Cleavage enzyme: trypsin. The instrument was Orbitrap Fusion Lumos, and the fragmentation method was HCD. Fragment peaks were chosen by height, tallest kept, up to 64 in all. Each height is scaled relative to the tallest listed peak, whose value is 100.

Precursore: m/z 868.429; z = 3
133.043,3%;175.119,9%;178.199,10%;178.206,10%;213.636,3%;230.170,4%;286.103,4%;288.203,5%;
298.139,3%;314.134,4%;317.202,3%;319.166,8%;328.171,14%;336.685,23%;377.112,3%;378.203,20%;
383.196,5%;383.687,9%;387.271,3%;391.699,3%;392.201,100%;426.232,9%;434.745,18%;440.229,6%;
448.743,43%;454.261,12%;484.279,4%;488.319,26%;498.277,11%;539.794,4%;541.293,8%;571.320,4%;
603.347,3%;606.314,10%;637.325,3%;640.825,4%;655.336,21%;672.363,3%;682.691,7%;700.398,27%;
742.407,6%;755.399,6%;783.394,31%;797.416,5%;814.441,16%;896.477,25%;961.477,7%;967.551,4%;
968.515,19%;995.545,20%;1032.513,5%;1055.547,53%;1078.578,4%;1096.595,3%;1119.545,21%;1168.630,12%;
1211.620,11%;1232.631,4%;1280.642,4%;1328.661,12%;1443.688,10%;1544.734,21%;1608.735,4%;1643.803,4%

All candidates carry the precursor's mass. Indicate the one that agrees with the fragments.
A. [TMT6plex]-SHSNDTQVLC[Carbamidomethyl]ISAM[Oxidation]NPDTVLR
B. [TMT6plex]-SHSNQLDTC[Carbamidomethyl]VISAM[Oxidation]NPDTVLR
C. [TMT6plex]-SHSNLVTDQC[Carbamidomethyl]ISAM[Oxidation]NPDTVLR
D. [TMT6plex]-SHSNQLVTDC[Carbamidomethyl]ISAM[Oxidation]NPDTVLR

D

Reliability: 99%
Peak annotations: 133.043: C(cam) immonium, 175.119: y1, 230.170: intact tag, 288.203: y2, 314.134: int. PDT, 317.202: b1, 319.166: b4-18(2+), 328.171: b4(2+), 377.112: int. TDC[Carbamidomethyl], 383.196: b5-18(2+), 383.687: b5-17(2+), 387.271: y3, 392.201: b5(2+), 440.229: b6-17(2+), 448.743: b6(2+), 454.261: b2, 488.319: y4, 498.277: b7(2+), 539.794: b8-18(2+), 541.293: b3, 603.347: y5, 606.314: b9(2+), 637.325: b4-18, 655.336: b4, 700.398: y6, 755.399: a5, 783.394: b5, 797.416: y7-17, 814.441: y7, 896.477: b6, 961.477: y8, 967.551: a7, 968.515: y9-64, 995.545: b7, 1032.513: y9, 1055.547: y10-64, 1078.578: b8-18, 1096.595: b8, 1119.545: y10, 1168.630: y11-64, 1211.620: b9, 1232.631: y11, 1328.661: y12-64, 1443.688: y13-64, 1544.734: y14-64, 1608.735: y14, 1643.803: y15-64